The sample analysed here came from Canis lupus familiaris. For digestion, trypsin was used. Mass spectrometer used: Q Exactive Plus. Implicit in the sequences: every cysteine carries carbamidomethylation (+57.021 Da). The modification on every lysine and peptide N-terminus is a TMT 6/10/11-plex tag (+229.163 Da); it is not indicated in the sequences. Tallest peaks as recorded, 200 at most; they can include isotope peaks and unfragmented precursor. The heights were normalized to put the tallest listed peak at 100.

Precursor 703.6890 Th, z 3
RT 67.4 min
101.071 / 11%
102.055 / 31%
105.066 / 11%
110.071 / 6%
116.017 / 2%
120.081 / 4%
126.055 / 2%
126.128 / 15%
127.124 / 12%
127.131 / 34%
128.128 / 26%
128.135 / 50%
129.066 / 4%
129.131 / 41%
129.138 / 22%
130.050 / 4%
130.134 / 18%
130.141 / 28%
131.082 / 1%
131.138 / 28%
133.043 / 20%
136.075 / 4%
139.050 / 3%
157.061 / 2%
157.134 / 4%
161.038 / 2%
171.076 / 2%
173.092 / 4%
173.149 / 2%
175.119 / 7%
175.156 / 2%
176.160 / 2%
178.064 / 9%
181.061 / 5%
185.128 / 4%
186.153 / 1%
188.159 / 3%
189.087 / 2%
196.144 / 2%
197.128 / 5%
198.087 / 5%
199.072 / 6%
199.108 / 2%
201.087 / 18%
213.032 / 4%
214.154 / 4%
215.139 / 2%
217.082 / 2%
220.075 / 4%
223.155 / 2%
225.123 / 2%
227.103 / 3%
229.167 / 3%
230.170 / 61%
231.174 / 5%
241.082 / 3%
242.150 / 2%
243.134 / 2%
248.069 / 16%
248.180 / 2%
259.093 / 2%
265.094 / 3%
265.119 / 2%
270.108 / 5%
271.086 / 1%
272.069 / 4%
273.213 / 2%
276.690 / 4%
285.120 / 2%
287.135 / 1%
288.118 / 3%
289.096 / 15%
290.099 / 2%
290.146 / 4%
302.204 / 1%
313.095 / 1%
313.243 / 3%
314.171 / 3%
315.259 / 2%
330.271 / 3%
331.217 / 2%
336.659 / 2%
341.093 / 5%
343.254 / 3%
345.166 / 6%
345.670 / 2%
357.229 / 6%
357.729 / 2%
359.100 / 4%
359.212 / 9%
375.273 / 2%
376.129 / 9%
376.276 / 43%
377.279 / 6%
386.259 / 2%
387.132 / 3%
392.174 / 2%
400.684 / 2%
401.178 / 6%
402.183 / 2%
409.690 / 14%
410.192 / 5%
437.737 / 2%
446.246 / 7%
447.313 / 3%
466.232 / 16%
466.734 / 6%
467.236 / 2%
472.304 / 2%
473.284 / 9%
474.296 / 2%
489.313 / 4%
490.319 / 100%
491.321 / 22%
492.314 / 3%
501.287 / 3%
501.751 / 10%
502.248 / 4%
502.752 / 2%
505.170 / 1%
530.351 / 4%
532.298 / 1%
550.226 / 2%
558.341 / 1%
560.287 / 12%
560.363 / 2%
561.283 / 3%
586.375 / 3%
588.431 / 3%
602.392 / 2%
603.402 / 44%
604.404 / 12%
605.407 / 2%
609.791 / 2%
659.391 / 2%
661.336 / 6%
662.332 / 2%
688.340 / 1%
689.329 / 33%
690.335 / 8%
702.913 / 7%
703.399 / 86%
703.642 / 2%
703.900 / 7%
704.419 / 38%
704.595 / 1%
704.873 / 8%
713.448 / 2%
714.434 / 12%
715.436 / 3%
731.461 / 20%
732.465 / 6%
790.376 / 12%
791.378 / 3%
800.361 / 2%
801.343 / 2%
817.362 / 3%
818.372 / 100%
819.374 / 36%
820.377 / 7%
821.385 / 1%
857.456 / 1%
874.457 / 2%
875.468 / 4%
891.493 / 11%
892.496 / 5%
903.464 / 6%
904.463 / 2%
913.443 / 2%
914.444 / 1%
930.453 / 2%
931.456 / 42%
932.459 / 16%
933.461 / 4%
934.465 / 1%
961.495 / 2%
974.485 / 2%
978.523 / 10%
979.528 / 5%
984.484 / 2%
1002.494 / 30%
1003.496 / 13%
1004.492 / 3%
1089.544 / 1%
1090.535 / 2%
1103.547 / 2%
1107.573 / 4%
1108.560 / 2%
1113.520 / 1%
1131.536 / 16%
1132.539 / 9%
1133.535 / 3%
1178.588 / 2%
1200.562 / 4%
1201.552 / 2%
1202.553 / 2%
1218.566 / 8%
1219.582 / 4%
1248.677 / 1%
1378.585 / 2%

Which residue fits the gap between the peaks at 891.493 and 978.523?
The step is 87.030; serine (S) has residue mass 87.032 and matches it.

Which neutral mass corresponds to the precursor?
The m/z less the proton mass (1.00728), all multiplied by 3, is 2108.045 Da.

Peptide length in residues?
Peptide length = 14 residues.

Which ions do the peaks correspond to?
376.276 y1 +K; 490.319 y2 +N; 603.402 y3 +I; 302.204 y3²⁺; 731.461 y4 +Q; 891.493 y5 +C; 978.523 y6 +S; 1107.573 y7 +E; 359.212 b1 +E; 446.246 b2 +S; 560.287 b3 +N; 689.329 b4 +E; 818.372 b5 +E; 931.456 b6 +L; 1002.494 b7 +A; 1131.536 b8 +E; 1218.566 b9 +S; 472.304 y2-H2O; 586.375 y3-NH3; 713.448 y4-H2O; 714.434 y4-NH3; 874.457 y5-NH3; 437.737 y5-NH3²⁺; 961.495 y6-NH3; 1090.535 y7-NH3; 800.361 b5-H2O; 801.343 b5-NH3; 913.443 b6-H2O; 984.484 b7-H2O; 1113.520 b8-H2O; 1200.562 b9-H2O; 331.217 a1; 532.298 a3; 661.336 a4; 790.376 a5; 903.464 a6; 1103.547 a8; 157.134 internal LA-CO; 173.092 internal AE-CO; 185.128 internal LA; 189.087 internal ES-CO; 199.072 internal ES-H2O; 201.087 internal AE; 214.154 internal QI-CO; 215.139 internal EL-CO; 217.082 internal ES; 220.075 internal SC-CO; 225.123 internal EL-H2O; 241.082 internal EE-H2O; 242.150 internal QI; 243.134 internal EL; 248.069 internal SC; 259.093 internal EE; 270.108 internal AES-H2O; 288.118 internal AES; 289.096 internal CQ; 314.171 internal ELA; 376.129 internal SCQ; 402.183 internal CQI; 505.170 internal ESCQ; 101.071 immonium Q; 102.055 immonium E; 133.043 immonium C(cam); 230.170 intact tag; 126.128 reporter ion; 127.124 reporter ion; 127.131 reporter ion; 128.128 reporter ion; 128.135 reporter ion; 129.131 reporter ion; 129.138 reporter ion; 130.134 reporter ion; 130.141 reporter ion; 131.138 reporter ion; 231.174 intact tag 13C; 290.099 internal CQ 13C; 377.279 y1 13C; 491.321 y2 13C; 604.404 y3 13C; 605.407 y3 13C2; 690.335 b4 13C; 715.436 y4-NH3 13C; 732.465 y4 13C; 791.378 a5 13C; 819.374 b5 13C; 820.377 b5 13C2; 821.385 b5 13C3; 892.496 y5 13C; 904.463 a6 13C; 914.444 b6-H2O 13C; 932.459 b6 13C; 933.461 b6 13C2; 934.465 b6 13C3; 979.528 y6 13C; 1003.496 b7 13C; 1004.492 b7 13C2; 1132.539 b8 13C; 1133.535 b8 13C2

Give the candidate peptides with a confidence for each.
  ESNEELAESCQINK	99%

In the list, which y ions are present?
y1, y2, y3, y4, y5, y6 and y7.